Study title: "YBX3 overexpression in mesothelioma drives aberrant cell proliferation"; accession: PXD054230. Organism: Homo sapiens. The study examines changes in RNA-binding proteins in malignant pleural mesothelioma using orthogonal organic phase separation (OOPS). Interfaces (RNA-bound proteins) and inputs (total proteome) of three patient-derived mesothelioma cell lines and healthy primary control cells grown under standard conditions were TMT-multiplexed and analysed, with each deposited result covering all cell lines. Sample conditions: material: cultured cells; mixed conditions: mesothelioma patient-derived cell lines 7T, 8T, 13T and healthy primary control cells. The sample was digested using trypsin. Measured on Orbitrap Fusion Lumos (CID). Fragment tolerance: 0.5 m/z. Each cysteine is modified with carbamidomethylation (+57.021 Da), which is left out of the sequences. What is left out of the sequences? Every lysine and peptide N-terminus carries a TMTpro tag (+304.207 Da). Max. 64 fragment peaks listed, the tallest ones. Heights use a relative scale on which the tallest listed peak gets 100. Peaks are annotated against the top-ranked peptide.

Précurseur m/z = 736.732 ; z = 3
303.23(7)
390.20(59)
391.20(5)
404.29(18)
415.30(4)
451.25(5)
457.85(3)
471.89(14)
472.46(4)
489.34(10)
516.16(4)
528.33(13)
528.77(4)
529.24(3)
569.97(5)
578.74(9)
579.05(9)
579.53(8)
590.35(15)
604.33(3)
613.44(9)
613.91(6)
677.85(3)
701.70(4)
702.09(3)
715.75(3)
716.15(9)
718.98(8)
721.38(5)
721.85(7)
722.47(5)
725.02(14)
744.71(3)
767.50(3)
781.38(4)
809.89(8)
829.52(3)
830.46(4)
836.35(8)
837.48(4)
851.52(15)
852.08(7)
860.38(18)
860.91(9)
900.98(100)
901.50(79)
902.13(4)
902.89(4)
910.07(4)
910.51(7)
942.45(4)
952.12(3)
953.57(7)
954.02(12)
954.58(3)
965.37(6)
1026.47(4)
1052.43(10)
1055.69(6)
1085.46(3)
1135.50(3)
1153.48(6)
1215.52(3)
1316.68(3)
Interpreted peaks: 303.23: y2, 390.20: y3, 391.20: y3 iso1, 404.29: b1, 471.89: b6++, 489.34: y4, 528.33: b7++, 579.05: b8++, 590.35: y5, 613.44: b9-H2O++, 721.38: y6, 809.89: b12++, 829.52: b5, 836.35: y7, 837.48: y7 iso1, 851.52: b13-H2O++, 860.38: b13++, 900.98: b14-H2O++, 902.89: y16++, 910.07: b14++, 953.57: b15++, 965.37: y8, 1052.43: y9, 1055.69: b7, 1135.50: y10-H2O, 1153.48: y10
What it could be:
1) VPLSQLLTSEDMTVSQR [99%]
Matched intensity: 58%
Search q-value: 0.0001
From protein: Extended synaptotagmin-2 (ESYT2, A0FGR8)
Protein positions: 618-634
Protein's organism: Homo sapiens
Neutral mass: 2207.174 Da